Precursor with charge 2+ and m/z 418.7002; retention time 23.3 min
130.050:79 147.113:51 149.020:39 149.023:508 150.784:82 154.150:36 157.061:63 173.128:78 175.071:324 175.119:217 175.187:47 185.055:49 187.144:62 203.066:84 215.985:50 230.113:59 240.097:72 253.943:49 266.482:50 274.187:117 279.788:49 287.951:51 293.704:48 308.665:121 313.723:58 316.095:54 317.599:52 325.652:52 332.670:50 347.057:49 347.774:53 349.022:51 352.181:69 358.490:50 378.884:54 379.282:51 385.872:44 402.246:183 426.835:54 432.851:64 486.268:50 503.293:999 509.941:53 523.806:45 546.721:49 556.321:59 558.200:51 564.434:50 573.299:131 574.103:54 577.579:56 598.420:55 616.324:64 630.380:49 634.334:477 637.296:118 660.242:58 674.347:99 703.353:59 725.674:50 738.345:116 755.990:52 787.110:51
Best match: DSMTQVR
Posterior probability: 0.99
Elemental formula: C32H57N11O13S | Intensity explained: 47% | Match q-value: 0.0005 | Observed mass: 835.386 Da | Stretches of unproven order: D1-S2
Fragment matches: 175.071 (a2); 175.119 (y1); 185.055 (b2-18); 203.066 (b2); 230.113 (TQ internal); 274.187 (y2); 308.665 (y5-18(2+)); 316.095 (b3-18); 352.181 (y6-18(2+)); 402.246 (y3); 486.268 (y4-17); 503.293 (y4); 616.324 (y5-18); 634.334 (y5); 703.353 (y6-18)

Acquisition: Organism of origin: Chlamydomonas reinhardtii. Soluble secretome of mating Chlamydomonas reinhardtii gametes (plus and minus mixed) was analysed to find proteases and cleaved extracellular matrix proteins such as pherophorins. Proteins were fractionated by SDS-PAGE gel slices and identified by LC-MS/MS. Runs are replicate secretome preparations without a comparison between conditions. Soluble mating secretome separated by SDS-PAGE, gel slices in-gel digested with trypsin; nanoUPLC C18 reversed-phase, 3-35% acetonitrile gradient, Orbitrap Fusion DDA; Mascot search. The proteins had been digested by trypsin. MS used: Orbitrap Fusion.